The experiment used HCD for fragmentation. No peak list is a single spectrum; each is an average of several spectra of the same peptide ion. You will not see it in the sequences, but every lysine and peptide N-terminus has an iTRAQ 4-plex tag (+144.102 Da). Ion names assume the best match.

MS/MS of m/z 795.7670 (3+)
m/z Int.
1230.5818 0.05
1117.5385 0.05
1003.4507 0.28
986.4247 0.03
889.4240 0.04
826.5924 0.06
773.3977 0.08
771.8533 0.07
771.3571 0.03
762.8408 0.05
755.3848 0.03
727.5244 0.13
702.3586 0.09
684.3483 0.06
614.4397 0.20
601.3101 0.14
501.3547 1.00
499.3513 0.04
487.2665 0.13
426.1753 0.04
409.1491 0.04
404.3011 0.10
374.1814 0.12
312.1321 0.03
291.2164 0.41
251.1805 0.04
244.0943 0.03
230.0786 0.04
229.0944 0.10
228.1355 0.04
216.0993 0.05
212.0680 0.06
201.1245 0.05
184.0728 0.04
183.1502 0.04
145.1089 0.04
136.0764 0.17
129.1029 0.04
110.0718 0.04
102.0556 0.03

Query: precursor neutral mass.
2384.279 Da, where the mass equals 3 times (m/z − 1.00728).

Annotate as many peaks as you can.
291.22 y1 | 404.30 y2 | 501.35 y3 | 251.18 y3 2+ | 614.44 y4 | 727.52 y5 | 826.59 y6 | 374.18 b2 | 487.27 b3 | 601.31 b4 | 702.36 b5 | 773.40 b6 | 1003.45 b8 | 1230.58 b10 | 684.35 b5-H2O | 755.38 b6-H2O | 986.42 b8-NH3 | 201.12 internal-TV | 216.10 internal-NT | 228.14 internal-IN | 229.09 internal-NN | 145.11 cleaved tag

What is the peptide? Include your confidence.
NDINTADDINNNTVIIPIK
Certainty: 0.99

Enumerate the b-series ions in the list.
b2, b3, b4, b5, b6, b8 and b10.